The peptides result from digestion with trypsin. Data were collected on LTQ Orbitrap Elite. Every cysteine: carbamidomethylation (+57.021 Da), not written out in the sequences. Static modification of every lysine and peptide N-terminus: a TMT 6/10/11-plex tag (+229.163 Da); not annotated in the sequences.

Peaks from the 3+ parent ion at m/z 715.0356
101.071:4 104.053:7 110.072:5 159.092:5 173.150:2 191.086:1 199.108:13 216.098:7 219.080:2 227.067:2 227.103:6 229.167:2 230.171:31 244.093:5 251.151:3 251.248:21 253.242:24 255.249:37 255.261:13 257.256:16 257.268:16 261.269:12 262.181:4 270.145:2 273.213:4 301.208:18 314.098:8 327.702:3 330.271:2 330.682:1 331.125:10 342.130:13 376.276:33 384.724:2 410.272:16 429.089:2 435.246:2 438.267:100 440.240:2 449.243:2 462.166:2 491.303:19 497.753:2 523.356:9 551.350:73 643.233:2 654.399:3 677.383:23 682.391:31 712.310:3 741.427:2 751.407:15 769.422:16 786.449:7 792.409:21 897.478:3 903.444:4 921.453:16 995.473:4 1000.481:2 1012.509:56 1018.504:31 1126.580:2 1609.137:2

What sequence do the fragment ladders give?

The precursor's neutral mass is 2142.085 Da, given m/z 715.0356 and charge 3+.

Start at 19.018 (water plus a proton) and follow the y series from the C-terminus:
y1 376.276: +357.258 = K(+229.16)
y2 491.303: +115.027 = D
y3 677.383: +186.080 = W
y4 792.409: +115.026 = D
y5 921.453: +129.044 = E
y6 1018.504: +97.051 = P
End of the y ladder to MH+: 1124.59 = an unresolved gap

Beginning at a proton (1.007), read the b ions from the N-terminus:
b1 301.208: +300.201 = A with the terminal +229.16
b2 438.267: +137.059 = H
b3 551.350: +113.083 = L/I
b4 682.391: +131.041 = M
b5 769.422: +87.031 = S
b6 897.478: +128.056 = Q
b7 1012.509: +115.031 = D

The complement of y 1018.504 lies 113.09 from b 1012.509: L/I

Peptide match AHLMSQDIPEDWDK; calc. mass 2142.082 Da. The masses do not tell L from I, so that choice is not read from the ladders.

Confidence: confident, 99%
Peak labels: b2+ at 438.267, b3+ at 551.350, b7+ at 1012.509, y1+ at 376.276, b4+ at 682.391, cleaved tag at 230.171, y6+ at 1018.504, y3+ at 677.383, y4+ at 792.409, y2+ at 491.303, b1+ at 301.208, b5+ at 769.422, y5+ at 921.453, a2+ at 410.272, b5-H2O+ at 751.407, internal-PED at 342.130, internal-PE-CO at 199.108, internal-SQD at 331.125, a3+ at 523.356, immonium M at 104.053, internal-SQ at 216.098, internal-PE at 227.103, internal-QD at 244.093, immonium W at 159.092, immonium H at 110.072, a1+ at 273.213, immonium Q at 101.071, y5-H2O+ at 903.444, a4+ at 654.399, internal-HL at 251.151, b6+ at 897.478, internal-MS at 219.080, a5+ at 741.427, b6++ at 449.243, b7-H2O++ at 497.753, internal-PEDWD at 643.233, b6-H2O++ at 440.240, internal-MSQD at 462.166, internal-MS-CO at 191.086, y3-NH3++ at 330.682